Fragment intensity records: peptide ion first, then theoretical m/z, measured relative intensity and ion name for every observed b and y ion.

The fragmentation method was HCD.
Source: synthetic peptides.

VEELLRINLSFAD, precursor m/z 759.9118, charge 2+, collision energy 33
x=1167.673 y=100 (b10)
x=229.118 y=83 (b2)
x=205.082 y=76 (y2)
x=967.557 y=49 (b8)
x=1080.641 y=43 (b9)
x=358.161 y=39 (b3)
x=740.430 y=38 (b6)
x=1314.742 y=38 (b11)
x=134.045 y=31 (y1)
x=935.495 y=29 (y8)
x=1290.705 y=27 (y11)
x=484.282 y=24 (b8²⁺)
x=352.150 y=23 (y3)
x=853.514 y=23 (b7)
x=1048.579 y=23 (y9)
x=540.824 y=18 (b9²⁺)
x=471.245 y=13 (b4)
x=1161.663 y=11 (y10)
x=584.340 y=9 (b10²⁺)

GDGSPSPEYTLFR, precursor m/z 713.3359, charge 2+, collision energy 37
x=925.478 y=100 (y7)
x=1109.563 y=82 (y9)
x=699.382 y=55 (y5)
x=173.056 y=53 (b2)
x=463.243 y=46 (y7²⁺)
x=1012.510 y=35 (y8)
x=175.119 y=27 (y1)
x=230.077 y=26 (b3)
x=828.425 y=26 (y6)
x=536.319 y=22 (y4)
x=322.187 y=12 (y2)
x=435.271 y=11 (y3)
x=317.109 y=9 (b4)
x=506.759 y=4 (y8²⁺)
x=414.162 y=2 (b5)
x=501.194 y=2 (b6)
x=555.285 y=2 (y9²⁺)
x=1253.616 y=2 (y11)
x=1196.595 y=1 (y10)

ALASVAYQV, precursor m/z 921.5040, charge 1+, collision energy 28
x=513.303 y=100 (b6)
x=442.266 y=83 (b5)
x=246.145 y=78 (y2)
x=256.166 y=52 (b3)
x=409.208 y=50 (y3)
x=343.198 y=48 (b4)
x=676.366 y=43 (b7)
x=185.128 y=41 (b2)
x=804.425 y=20 (b8)
x=480.245 y=17 (y4)

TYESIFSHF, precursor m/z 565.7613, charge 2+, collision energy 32
x=866.404 y=100 (y7)
x=265.118 y=72 (b2)
x=303.145 y=69 (y2)
x=737.362 y=55 (y6)
x=390.177 y=46 (y3)
x=537.246 y=41 (y4)
x=166.086 y=18 (y1)
x=650.330 y=16 (y5)
x=394.161 y=9 (b3)
x=1029.468 y=8 (y8)
x=481.193 y=3 (b4)

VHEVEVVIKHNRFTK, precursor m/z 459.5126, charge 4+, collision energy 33
x=147.113 y=100 (y1)
x=522.309 y=75 (y8²⁺)
x=401.720 y=70 (y6²⁺)
x=465.767 y=62 (y7²⁺)
x=594.288 y=62 (b5)
x=571.843 y=60 (y9²⁺)
x=237.135 y=58 (b2)
x=366.177 y=58 (b3)
x=802.432 y=43 (y6)
x=465.246 y=30 (b4)
x=621.378 y=25 (y10²⁺)
x=693.357 y=25 (b6)
x=665.373 y=22 (y5)
x=579.325 y=15 (y14³⁺)
x=685.899 y=15 (y11²⁺)
x=381.565 y=12 (y9³⁺)
x=930.527 y=10 (y7)
x=395.229 y=8 (y3)
x=414.587 y=8 (y10³⁺)
x=248.160 y=5 (y2)
x=297.648 y=5 (b5²⁺)
x=333.190 y=5 (y5²⁺)
x=348.542 y=5 (y8³⁺)
x=792.425 y=5 (b7)
x=735.433 y=2 (y12²⁺)

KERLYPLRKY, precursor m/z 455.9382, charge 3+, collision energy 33
x=676.414 y=100 (y5)
x=619.356 y=98 (y9²⁺)
x=338.711 y=31 (y5²⁺)
x=579.361 y=24 (y4)
x=554.835 y=15 (y8²⁺)
x=528.819 y=14 (b8²⁺)
x=345.700 y=10 (b5²⁺)
x=466.277 y=10 (y3)
x=690.393 y=8 (b5)
x=182.081 y=5 (y1)
x=592.867 y=5 (b9²⁺)
x=839.477 y=5 (y6)
x=310.176 y=4 (y2)
x=264.169 y=3 (b4²⁺)
x=414.246 y=3 (b3)
x=527.330 y=3 (b4)
x=952.561 y=3 (y7)
x=394.227 y=2 (b6²⁺)
x=420.242 y=2 (y6²⁺)
x=207.627 y=1 (b3²⁺)